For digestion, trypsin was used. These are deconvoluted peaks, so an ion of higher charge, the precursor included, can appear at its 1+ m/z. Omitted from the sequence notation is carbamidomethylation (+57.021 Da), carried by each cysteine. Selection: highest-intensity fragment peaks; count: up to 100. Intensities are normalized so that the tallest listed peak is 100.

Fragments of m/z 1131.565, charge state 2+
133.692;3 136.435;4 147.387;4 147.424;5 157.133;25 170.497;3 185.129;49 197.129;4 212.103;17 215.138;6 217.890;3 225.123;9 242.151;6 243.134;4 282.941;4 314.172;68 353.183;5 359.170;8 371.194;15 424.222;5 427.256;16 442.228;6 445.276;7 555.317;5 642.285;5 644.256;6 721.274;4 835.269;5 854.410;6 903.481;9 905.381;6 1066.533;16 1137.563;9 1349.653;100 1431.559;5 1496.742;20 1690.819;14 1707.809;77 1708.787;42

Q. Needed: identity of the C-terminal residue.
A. Lysine, i.e. K.

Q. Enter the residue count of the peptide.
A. Length: 20 residues.

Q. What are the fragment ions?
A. y4 at 445.276; y8 at 903.481; y9 at 1066.533; y10 at 1137.563; y12 at 1349.653; y13 at 1496.742; y15 at 1707.809; y15++ at 854.410; b2 at 185.129; b3 at 314.172; b4 at 427.256; b5 at 555.317; y15-NH3 at 1690.819; a2 at 157.133; int PN at 212.103; int IE-CO at 215.138; int IE-H2O at 225.123; int LQ at 242.151; int IE at 243.134; int ELQ-H2O at 353.183; int PNF at 359.170; int ELQ at 371.194; int PNFPDA at 642.285

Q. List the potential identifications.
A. AIELQPNFPDAYCNLANALK (high, 99%)

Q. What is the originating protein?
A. protein O-GlcNAc transferase (LOC118276516, A0A2H1VIU1, Spodoptera frugiperda), residues 312 to 331 (other genes whose proteins hold it: 2).

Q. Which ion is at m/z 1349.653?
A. The annotation at m/z 1349.653 is y12, which stands for the last 12 residues (PDAYCNLANALK), charge 1+.

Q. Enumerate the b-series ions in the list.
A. b2, b3, b4 and b5.